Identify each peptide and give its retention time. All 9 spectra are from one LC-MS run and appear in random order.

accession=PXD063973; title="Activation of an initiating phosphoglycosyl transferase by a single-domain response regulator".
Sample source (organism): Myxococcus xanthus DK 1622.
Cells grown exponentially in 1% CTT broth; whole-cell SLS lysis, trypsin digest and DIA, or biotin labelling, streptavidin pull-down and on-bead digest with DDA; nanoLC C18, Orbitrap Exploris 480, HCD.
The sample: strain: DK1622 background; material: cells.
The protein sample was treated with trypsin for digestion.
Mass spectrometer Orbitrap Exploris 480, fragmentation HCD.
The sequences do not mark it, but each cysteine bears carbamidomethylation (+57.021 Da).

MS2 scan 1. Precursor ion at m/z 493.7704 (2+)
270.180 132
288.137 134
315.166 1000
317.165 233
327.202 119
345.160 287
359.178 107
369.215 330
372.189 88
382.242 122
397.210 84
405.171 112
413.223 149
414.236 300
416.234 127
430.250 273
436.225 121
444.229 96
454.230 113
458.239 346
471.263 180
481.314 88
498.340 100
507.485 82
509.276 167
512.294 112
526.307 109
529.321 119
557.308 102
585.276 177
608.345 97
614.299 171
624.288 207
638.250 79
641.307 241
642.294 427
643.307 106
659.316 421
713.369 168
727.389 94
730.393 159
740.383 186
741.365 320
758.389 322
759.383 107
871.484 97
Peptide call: SNLVGMGVLP, 0.98
Peak assignments: 270.180 (internal LVG), 288.137 (internal VGM), 315.166 (b3), 327.202 (internal NLV), 345.160 (internal VGMG), 397.210 (b4-NH3), 414.236 (b4), 454.230 (b5-NH3), 471.263 (b5), 585.276 (b6-NH3), 641.307 (b7-H2O), 642.294 (b7-NH3), 659.316 (b7), 730.393 (a8), 740.383 (b8-H2O), 741.365 (b8-NH3), 758.389 (b8), 871.484 (b9)
Elution time: 34.1 minutes

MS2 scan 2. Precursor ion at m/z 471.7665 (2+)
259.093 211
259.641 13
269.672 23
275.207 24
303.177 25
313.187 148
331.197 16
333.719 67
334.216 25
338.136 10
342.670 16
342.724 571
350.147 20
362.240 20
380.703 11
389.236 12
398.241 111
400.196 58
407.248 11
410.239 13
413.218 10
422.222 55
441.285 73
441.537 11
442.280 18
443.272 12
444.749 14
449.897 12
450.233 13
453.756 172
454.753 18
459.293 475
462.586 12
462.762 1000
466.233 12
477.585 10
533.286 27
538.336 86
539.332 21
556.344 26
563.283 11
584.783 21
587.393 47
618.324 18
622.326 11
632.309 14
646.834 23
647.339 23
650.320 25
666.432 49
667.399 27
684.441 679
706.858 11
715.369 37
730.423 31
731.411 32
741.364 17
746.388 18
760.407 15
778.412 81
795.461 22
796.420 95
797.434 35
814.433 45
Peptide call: EEPKPSKK, 0.99
Peak assignments: 259.093 (b2), 275.207 (y2), 313.187 (internal KPS), 333.719 (y6-H2O^2), 338.136 (b3-H2O), 342.724 (y6^2), 362.240 (y3), 398.241 (y7-H2O^2), 407.248 (y7^2), 410.239 (internal PKPS), 441.285 (y4-H2O), 459.293 (y4), 462.762 (precursor-H2O^2), 466.233 (b4-H2O), 538.336 (internal PKPSK), 563.283 (b5-H2O), 587.393 (y5), 650.320 (b6-H2O), 666.432 (y6-H2O), 684.441 (y6), 778.412 (b7-H2O), 796.420 (b7)
Elution time: 11.1 minutes

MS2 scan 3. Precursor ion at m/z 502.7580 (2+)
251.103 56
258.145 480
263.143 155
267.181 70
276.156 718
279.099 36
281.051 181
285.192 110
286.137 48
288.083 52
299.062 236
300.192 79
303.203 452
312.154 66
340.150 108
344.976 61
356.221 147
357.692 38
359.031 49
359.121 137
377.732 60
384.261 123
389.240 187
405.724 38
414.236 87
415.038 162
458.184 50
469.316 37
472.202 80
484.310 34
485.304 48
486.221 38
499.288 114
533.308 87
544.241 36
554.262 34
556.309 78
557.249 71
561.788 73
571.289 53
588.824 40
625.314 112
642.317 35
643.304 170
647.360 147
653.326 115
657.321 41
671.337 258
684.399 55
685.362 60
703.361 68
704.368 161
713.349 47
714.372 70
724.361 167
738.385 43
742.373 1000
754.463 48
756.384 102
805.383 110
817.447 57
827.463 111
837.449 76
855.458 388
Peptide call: GKVVDGDAIM, 0.99
Peak assignments: 263.143 (y2), 267.181 (b3-H2O), 285.192 (b3), 288.083 (internal DGD), 359.121 (internal DGDA), 384.261 (b4), 499.288 (b5), 556.309 (b6), 653.326 (b7-H2O), 671.337 (b7), 724.361 (b8-H2O), 742.373 (b8), 827.463 (a9), 837.449 (b9-H2O), 855.458 (b9)
Elution time: 17.9 minutes

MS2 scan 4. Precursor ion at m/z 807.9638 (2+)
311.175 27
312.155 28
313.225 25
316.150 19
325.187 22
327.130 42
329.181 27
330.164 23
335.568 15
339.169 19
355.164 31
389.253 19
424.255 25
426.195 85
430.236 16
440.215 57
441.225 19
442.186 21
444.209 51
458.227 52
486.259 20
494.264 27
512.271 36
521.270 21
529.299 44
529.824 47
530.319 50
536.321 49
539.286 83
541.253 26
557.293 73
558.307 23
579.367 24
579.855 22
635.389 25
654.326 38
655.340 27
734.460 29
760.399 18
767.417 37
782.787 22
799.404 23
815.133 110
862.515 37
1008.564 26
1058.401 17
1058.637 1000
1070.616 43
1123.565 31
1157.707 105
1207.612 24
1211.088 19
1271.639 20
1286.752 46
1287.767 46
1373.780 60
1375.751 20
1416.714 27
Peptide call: GALSEVPVQVVFLTR, 0.99
Peak assignments: 311.175 (b4-H2O), 316.150 (internal SEV), 325.187 (internal PVQ), 329.181 (b4), 389.253 (y3), 424.255 (internal VPVQ), 440.215 (b5-H2O), 458.227 (b5), 529.299 (a6), 529.824 (y9^2), 536.321 (y4), 539.286 (b6-H2O), 557.293 (b6), 635.389 (y5), 734.460 (y6), 862.515 (y7), 1058.637 (y9), 1157.707 (y10), 1286.752 (y11), 1373.780 (y12)
Elution time: 36.2 minutes

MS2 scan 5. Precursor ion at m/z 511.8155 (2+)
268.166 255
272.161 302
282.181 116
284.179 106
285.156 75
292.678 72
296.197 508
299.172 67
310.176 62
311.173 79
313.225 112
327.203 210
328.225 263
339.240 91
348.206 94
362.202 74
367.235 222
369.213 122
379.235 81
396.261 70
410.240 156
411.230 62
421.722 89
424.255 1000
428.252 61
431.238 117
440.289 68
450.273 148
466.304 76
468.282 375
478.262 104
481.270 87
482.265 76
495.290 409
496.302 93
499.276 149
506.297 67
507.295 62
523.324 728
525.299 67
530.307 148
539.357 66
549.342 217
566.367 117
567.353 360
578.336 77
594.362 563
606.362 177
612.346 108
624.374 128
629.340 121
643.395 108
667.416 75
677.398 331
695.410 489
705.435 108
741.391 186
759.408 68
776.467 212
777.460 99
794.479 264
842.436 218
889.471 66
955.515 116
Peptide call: TVAPVVQVPL, 0.99
Peak assignments: 268.166 (internal VAP), 272.161 (b3), 296.197 (internal PVV), 327.203 (internal VVQ), 328.225 (y3), 367.235 (internal VAPV), 369.213 (b4), 424.255 (internal PVVQ), 440.289 (a5), 450.273 (b5-H2O), 468.282 (b5), 523.324 (internal PVVQV), 539.357 (a6), 549.342 (b6-H2O), 567.353 (b6), 667.416 (a7), 677.398 (b7-H2O), 695.410 (b7), 776.467 (b8-H2O), 777.460 (b8-NH3), 794.479 (b8)
Elution time: 34.0 minutes

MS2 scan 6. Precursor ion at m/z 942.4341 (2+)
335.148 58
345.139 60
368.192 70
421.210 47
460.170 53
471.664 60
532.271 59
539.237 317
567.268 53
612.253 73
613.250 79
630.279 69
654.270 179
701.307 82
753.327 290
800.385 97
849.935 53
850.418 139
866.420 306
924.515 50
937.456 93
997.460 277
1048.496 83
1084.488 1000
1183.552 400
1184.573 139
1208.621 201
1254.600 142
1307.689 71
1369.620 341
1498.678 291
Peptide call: GISQEDAVSMIVN[Deamidated]GFCR, 0.99
Peak assignments: 335.148 (y2), 345.139 (internal SQE), 368.192 (b4-H2O), 460.170 (internal SQED), 539.237 (y4), 612.253 (b6-H2O), 613.250 (b6-NH3), 630.279 (b6), 654.270 (y5), 701.307 (b7), 753.327 (y6), 800.385 (b8), 866.420 (y7), 997.460 (y8), 1084.488 (y9), 1183.552 (y10), 1254.600 (y11), 1369.620 (y12), 1498.678 (y13)
Elution time: 35.5 minutes

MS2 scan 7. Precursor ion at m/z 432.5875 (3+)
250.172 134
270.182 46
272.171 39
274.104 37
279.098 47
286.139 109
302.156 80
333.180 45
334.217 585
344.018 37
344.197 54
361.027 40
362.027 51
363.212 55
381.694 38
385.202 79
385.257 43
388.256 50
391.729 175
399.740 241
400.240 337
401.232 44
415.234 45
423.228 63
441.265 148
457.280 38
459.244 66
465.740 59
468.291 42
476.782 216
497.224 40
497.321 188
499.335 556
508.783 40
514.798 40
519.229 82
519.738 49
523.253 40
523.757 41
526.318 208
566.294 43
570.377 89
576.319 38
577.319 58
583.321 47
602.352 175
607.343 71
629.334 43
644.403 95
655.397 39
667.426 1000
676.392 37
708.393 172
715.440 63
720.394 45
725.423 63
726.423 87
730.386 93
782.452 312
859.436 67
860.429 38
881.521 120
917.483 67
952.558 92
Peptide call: LMVAVDPAPVKR, 0.99
Peak assignments: 250.172 (y4^2), 270.182 (internal VAV), 286.139 (internal AVD), 302.156 (internal MVA), 334.217 (y6^2), 344.197 (b3), 385.257 (y3-NH3), 391.729 (y7^2), 415.234 (b4), 441.265 (y8^2), 476.782 (y9^2), 499.335 (y4), 526.318 (y10^2), 570.377 (y5), 583.321 (y11-NH3^2), 629.334 (b6), 667.426 (y6), 782.452 (y7), 881.521 (y8), 952.558 (y9)
Elution time: 19.7 minutes

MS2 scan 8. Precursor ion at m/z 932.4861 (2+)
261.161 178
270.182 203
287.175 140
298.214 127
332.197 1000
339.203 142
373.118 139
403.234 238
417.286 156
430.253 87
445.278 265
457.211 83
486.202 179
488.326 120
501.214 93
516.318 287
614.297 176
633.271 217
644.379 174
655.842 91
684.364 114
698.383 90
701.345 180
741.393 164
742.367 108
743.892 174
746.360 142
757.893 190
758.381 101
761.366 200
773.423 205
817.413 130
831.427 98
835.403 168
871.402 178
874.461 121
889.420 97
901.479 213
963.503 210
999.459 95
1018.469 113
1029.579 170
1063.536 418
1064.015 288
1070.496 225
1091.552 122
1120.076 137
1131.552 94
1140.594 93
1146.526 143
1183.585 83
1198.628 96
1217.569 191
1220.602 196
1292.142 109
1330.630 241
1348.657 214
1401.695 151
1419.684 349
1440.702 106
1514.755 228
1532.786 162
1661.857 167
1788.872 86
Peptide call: FALLAQEQKPDCLFIA, 0.99
Peak assignments: 261.161 (internal LF), 298.214 (internal ALL), 332.197 (b3), 373.118 (internal PDC), 417.286 (a4), 445.278 (b4), 486.202 (internal PDCL), 488.326 (a5), 501.214 (internal KPDC), 516.318 (b5), 633.271 (internal PDCLF), 644.379 (b6), 701.345 (b12^2), 746.360 (internal PDCLFI), 757.893 (b13^2), 758.381 (y13-NH3^2), 773.423 (b7), 831.427 (b14^2), 835.403 (y7), 901.479 (b8), 963.503 (y8), 1029.579 (b9), 1091.552 (y9), 1220.602 (y10), 1330.630 (y11-H2O), 1348.657 (y11), 1401.695 (b12), 1419.684 (y12), 1514.755 (b13), 1532.786 (y13), 1661.857 (b14)
Elution time: 35.1 minutes

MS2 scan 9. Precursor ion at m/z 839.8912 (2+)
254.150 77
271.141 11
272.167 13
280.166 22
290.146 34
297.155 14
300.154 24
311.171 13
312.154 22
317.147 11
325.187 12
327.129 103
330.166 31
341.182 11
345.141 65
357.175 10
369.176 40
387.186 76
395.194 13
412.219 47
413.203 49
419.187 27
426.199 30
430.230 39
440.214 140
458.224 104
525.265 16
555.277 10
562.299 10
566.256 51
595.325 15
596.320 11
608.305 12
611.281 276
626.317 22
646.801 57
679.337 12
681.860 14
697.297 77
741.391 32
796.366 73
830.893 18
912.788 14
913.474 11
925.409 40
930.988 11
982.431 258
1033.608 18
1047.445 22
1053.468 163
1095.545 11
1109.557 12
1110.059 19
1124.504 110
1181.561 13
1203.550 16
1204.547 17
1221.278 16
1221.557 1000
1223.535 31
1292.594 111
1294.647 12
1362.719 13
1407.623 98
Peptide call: GTLDAPAAGEVMFEDR, 0.99
Peak assignments: 254.150 (b3-H2O), 290.146 (y2), 297.155 (internal PAAG), 300.154 (internal LDA), 311.171 (internal APAA), 312.154 (internal TLD-H2O), 330.166 (internal TLD), 357.175 (internal AGEV), 369.176 (b4-H2O), 387.186 (b4), 419.187 (y3), 426.199 (internal PAAGE), 430.230 (a5), 440.214 (b5-H2O), 458.224 (b5), 525.265 (internal PAAGEV), 555.277 (b6), 566.256 (y4), 608.305 (b7-H2O), 611.281 (y11^2), 626.317 (b7), 646.801 (y12^2), 679.337 (b8-H2O), 697.297 (y5), 796.366 (y6), 830.893 (precursor-H2O^2), 925.409 (y7), 982.431 (y8), 1053.468 (y9), 1124.504 (y10), 1203.550 (y11-H2O), 1204.547 (y11-H2O M+1), 1221.557 (y11), 1292.594 (y12), 1407.623 (y13)
Elution time: 26.4 minutes